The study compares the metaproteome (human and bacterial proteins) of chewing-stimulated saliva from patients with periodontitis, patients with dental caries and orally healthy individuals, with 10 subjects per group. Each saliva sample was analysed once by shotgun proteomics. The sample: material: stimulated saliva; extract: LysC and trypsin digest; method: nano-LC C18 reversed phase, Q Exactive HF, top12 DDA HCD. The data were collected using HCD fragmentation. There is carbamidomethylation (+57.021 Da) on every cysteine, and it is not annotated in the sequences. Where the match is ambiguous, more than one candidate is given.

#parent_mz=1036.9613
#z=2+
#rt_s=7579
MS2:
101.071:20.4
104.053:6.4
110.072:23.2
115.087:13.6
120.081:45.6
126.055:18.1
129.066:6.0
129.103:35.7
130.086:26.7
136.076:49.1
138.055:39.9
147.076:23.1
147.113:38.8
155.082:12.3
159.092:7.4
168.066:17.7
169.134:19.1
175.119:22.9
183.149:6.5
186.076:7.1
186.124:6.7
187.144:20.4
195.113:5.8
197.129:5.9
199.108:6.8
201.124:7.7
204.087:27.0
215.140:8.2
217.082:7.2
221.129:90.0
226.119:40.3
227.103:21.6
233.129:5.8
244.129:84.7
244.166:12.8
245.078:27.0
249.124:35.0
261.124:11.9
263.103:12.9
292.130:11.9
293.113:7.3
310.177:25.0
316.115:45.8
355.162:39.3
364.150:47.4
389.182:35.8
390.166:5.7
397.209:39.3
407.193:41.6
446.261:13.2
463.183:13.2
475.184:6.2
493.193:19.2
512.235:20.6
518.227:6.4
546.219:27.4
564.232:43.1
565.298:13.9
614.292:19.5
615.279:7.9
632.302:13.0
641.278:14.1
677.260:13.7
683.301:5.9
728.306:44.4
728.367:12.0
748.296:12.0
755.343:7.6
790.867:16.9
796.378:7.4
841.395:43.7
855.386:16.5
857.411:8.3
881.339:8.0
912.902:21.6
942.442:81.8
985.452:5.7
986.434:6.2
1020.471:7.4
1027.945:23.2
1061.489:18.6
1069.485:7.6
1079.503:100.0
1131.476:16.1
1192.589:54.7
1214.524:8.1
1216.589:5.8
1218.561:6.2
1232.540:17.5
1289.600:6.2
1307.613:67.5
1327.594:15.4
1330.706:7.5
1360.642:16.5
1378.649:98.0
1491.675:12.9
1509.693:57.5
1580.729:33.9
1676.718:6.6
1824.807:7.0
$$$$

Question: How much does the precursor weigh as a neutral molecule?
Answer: 2071.908 Da, obtained as 2 × (m/z − 1.00728).

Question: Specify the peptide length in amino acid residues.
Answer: It has 18 residues.

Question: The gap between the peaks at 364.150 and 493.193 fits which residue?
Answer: The gap amounts to 129.043; the matching residue is glutamate (E) at residue mass 129.043.

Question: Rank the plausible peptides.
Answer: TFDEAMADLHTLSEDSYK [0.99]

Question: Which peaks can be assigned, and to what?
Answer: 104.053 = imm(M), 110.072 = imm(H), 120.081 = imm(F), 129.103 = y1-H2O, 130.086 = y1-NH3, 136.076 = imm(Y), 147.113 = y1, 187.144 = int. TL-CO, 197.129 = int. TL-H2O, 201.124 = int. LS, 215.140 = int. TL, 217.082 = int. SE, 221.129 = a2, 245.078 = int. DE, 249.124 = b2, 263.103 = int. FD, 310.177 = y2, 316.115 = int. DEA, 364.150 = b3, 397.209 = y3, 463.183 = int. FDEA, 475.184 = b4-H2O, 493.193 = b4, 512.235 = y4, 546.219 = b5-H2O, 564.232 = b5, 641.278 = y5, 677.260 = b6-H2O, 728.306 = y6, 748.296 = b7-H2O, 755.343 = y13^2+, 790.867 = y14^2+, 841.395 = y7, 855.386 = y15^2+, 881.339 = b8, 912.902 = y16^2+, 942.442 = y8, 986.434 = y17^2+, 1061.489 = y9-H2O, 1079.503 = y9, 1131.476 = b10, 1192.589 = y10, 1214.524 = b11-H2O, 1289.600 = y11-H2O, 1307.613 = y11, 1327.594 = b12-H2O, 1360.642 = y12-H2O, 1378.649 = y12, 1491.675 = y13-H2O, 1509.693 = y13, 1580.729 = y14, 1676.718 = b15, 1824.807 = y16